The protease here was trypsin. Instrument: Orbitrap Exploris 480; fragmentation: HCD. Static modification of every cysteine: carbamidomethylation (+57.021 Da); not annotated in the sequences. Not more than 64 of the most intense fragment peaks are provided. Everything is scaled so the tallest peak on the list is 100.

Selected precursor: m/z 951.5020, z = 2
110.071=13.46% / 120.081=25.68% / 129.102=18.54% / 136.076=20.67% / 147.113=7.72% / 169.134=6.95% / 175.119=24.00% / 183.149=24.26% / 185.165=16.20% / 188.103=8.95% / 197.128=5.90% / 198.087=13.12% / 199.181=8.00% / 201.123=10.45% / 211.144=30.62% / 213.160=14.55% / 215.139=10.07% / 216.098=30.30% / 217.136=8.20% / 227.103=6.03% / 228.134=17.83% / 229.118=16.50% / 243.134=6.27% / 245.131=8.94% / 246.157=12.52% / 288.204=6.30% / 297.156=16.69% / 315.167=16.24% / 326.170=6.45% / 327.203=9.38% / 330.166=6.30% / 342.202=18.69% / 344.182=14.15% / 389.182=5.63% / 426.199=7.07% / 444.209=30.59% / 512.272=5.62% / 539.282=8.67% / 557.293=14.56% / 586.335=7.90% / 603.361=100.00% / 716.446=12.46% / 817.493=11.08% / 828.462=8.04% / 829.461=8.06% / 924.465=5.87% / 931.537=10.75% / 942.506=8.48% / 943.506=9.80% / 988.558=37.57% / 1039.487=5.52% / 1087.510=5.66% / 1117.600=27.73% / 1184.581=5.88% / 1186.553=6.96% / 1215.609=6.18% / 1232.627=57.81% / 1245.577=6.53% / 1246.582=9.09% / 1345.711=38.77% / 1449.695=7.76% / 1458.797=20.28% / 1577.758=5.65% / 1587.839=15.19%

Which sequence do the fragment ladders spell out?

For precursor m/z 951.5020 and charge 2+: neutral mass 1900.989 Da.

Stepping through the y ions from the C-terminus, beginning from water plus a proton (19.018):
y1 175.119: +156.101 = R
y2 246.157: +71.038 = A
y ion 603.361: +357.204 = an unresolved gap
y ion 716.446: +113.085 = L/I
y ion 817.493: +101.047 = T
y ion 931.537: +114.044 = N
y ion 988.558: +57.021 = G
y ion 1117.600: +129.042 = E
y ion 1232.627: +115.027 = D
y ion 1345.711: +113.084 = L/I
y ion 1458.797: +113.086 = L/I
y ion 1587.839: +129.042 = E
From the end of the y ladder to the whole peptide (MH+): 314.16 = possibly K + W, or Q + W (order not shown)

In the b series, reading runs from the N-terminus and begins at a proton (1.007):
b2 216.098: +215.091 = possibly N + T, or Q + S (order not shown)
b3 315.167: +99.069 = V
b4 444.209: +129.042 = E
b5 557.293: +113.084 = L/I
b ion 1186.553: +629.260 = an unresolved gap

Sequence with mass gaps: <gap 215.091>VELLDEGNTL<gap 357.204>AR. Any L could be I.

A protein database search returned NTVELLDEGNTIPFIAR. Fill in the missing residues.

215.091 = NT (calculated 215.091)
357.204 = PFI (calculated 357.205)
The whole peptide comes to 1900.989 Da, against 1900.989 measured.

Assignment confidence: 99%
Assignments:
120.081  Imm-F
175.119  y1
183.149  internal-IP-CO
188.103  a2
197.128  internal-TI-H2O
198.087  b2-H2O
201.123  internal-TV
211.144  internal-IP
215.139  internal-TI
216.098  b2
229.118  internal-VE
243.134  internal-EL
245.131  internal-PF
246.157  y2
297.156  b3-H2O
315.167  b3
330.166  internal-TVE
342.202  internal-VEL
426.199  b4-H2O
444.209  b4
539.282  b5-H2O
557.293  b5
586.335  y5-NH3
603.361  y5
716.446  y6
817.493  y7
931.537  y8
942.506  parent-H2O 2+
988.558  y9
1117.600  y10
1186.553  b11
1215.609  y11-NH3
1232.627  y11
1345.711  y12
1458.797  y13
1587.839  y14